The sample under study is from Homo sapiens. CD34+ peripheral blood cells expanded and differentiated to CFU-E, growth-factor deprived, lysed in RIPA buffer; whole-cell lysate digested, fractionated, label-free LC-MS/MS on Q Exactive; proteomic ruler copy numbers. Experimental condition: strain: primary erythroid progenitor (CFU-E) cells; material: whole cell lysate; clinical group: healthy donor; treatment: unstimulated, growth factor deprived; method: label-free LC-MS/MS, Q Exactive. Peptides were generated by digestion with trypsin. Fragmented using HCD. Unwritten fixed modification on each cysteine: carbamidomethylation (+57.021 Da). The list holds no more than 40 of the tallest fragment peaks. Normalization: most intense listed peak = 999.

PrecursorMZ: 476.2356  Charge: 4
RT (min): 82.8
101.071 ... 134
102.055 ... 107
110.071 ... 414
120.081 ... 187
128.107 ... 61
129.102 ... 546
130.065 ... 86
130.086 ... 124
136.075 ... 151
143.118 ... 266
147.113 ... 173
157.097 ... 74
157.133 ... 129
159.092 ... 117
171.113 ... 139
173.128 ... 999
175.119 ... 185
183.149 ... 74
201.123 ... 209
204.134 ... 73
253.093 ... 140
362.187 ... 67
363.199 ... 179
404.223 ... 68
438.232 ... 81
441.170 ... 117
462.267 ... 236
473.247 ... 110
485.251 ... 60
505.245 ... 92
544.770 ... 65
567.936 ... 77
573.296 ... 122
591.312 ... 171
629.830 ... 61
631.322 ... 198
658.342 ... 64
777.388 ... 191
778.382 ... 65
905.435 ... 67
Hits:
1. SLTSHDPMKQWEVTSR: 99%
Modified residues: none; Formula: C81H128N24O27S; Calculated monoisotopic mass: 1900.9101 Da; Precursor mass error: +1.7 ppm; Explained intensity: 58%; Backbone bonds with an ion: 8 of 15; From protein: Phosphatidylinositol 3,4,5-trisphosphate 5-phosphatase 1 (INPP5D, Q92835); Neutral mass: 1900.913 Da; Stretches of unproven order: S1-L2, T3-S4, H5-D6, P7-Q10, T14-S15
Labelled peaks: 101.071: imm. Q | 102.055: imm. E | 110.071: imm. H | 159.092: imm. W | 173.128: a2+ | 175.119: y1+ | 201.123: b2+ | 253.093: int(HD) | 363.199: y3+ | 441.170: int(TSHD) | 462.267: y4+ | 485.251: int(PMKQ) | 505.245: y12+++ | 567.936: y14+++ | 573.296: y5-H2O+ | 591.312: y5+ | 631.322: y10++ | 777.388: y6+